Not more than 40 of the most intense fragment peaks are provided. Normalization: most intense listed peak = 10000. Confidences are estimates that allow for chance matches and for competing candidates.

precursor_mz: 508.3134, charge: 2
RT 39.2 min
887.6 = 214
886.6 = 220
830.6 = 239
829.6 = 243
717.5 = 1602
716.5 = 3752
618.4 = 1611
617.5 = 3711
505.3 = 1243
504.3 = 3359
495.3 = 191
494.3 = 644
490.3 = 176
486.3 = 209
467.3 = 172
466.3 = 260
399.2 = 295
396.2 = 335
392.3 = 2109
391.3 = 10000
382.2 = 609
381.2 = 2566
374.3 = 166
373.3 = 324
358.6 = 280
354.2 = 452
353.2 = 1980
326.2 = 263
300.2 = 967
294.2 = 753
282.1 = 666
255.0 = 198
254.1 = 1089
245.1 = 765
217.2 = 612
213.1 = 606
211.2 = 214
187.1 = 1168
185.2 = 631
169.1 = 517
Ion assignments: y2 at 294.2; y3 at 391.3; y4 at 504.3; y5 at 617.5; y6 at 716.5; y7 at 829.6; y8 at 886.6; b2 at 187.1; b3 at 300.2; b4 at 399.2; y3-18 at 373.3; y4-18 at 486.3; b2-18 at 169.1; b3-18 at 282.1; b4-18 at 381.2; b5-18 at 494.3; b4-18+i at 382.2; y3+i at 392.3; y4+i at 505.3; y5+i at 618.4; y6+i at 717.5
Best hit: EGIVLIPFK - almost certain
Mods: none
Chemical formula: C50H82N10O12
Monoisotopic mass: 1014.6114 Da
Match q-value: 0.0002
Measured neutral mass: 1014.612 Da

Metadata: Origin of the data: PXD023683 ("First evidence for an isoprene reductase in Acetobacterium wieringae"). Sample conditions: organism: enrichment culture (Acetobacterium wieringae and Comamonas sp.); material: cells; medium: H2/bicarbonate minimal medium; treatment: no isoprene; time: 10 days. Proteins were cut into peptides with trypsin. MS2 spectra: HCD, acquired on Orbitrap Fusion Lumos. Fragment m/z values are accurate only to about 0.5.